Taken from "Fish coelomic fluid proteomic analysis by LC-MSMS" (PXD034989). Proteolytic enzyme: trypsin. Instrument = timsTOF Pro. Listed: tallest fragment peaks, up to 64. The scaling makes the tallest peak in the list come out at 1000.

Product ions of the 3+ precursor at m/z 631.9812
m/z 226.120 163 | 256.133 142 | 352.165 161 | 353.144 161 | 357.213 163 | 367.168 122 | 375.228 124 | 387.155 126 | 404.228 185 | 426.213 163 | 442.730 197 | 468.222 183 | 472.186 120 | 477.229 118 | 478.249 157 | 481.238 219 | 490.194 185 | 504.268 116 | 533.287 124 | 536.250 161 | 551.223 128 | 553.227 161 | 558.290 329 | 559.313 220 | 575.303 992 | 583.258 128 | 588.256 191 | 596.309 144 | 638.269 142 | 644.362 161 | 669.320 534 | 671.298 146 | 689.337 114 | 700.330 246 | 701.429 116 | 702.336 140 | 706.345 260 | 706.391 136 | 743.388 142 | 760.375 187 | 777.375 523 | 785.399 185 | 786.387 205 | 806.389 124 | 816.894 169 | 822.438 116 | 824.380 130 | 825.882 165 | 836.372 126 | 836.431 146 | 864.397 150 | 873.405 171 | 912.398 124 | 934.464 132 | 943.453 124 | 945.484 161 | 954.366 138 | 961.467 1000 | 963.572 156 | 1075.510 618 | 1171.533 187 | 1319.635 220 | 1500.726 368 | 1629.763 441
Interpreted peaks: y3 +LDK (375.228) | y4 +E (504.268) | y5 +A (575.303) | y6 +M (706.345) | y7 +A (777.375) | y9 +PS (961.467) | y9^2+ (481.238) | y10 +N (1075.510) | b4 (477.229) | b12 (1319.635) | b15^2+ +AEL (816.894) | y3-H2O (357.213) | y9-H2O (943.453) | y14-H2O (1500.726) | y15-H2O (1629.763) | b5-H2O (558.290)
Candidates, best first:
#1 FVETVDKNPSAMAELDK 0.99
Mods: none
Chemical formula: C82H132N20O29S
Calculated mass: 1892.9190 Da
Error: +1.5 ppm
Explained intensity: 43%
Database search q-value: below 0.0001
Protein: Multiple inositol polyphosphate phosphatase 1 (LOC115193758, A0A673ZKG2)
Protein positions: 216-232
Measured neutral mass: 1892.922 Da
Stretches of unproven order: F1-T4, V5-K7, P9-S10, D16-K17